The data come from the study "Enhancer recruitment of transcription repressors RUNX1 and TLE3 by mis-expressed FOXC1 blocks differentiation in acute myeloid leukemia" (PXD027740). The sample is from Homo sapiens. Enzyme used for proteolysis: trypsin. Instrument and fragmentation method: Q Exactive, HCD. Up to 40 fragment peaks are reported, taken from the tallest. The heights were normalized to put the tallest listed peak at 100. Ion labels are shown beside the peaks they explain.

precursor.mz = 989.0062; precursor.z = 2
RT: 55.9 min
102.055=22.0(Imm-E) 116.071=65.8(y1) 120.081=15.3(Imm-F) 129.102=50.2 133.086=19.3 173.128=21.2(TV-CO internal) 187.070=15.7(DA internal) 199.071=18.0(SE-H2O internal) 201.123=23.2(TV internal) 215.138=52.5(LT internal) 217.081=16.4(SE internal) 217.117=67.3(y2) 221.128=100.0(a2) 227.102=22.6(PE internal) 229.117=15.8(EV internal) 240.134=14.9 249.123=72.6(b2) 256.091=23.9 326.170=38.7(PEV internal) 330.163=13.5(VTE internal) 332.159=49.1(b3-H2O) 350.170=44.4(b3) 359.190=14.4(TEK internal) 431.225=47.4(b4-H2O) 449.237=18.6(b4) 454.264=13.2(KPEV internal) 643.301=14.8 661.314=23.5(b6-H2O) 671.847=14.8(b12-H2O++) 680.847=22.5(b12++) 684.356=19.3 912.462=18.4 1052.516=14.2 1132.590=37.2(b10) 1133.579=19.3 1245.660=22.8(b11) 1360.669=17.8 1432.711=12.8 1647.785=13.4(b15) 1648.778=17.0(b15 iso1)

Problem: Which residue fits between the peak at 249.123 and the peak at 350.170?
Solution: Subtraction gives 101.047, which matches the residue mass of threonine (T) (101.048).

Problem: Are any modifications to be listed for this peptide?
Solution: No reportable modification.

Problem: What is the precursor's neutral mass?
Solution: 1975.998 Da, the result of (m/z minus 1.00728) times 2.

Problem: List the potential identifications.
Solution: TFTVTEKPEVIDASELTP
ID confidence: 99%

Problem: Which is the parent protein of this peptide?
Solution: Immunoglobulin G-binding protein G (spg, P06654, Streptococcus sp.), residues 277 to 294.

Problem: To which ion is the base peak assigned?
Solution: m/z 221.128 is a2: the first 2 residues (TF), charge 1+, minus CO.

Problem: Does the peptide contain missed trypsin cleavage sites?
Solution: No site was missed.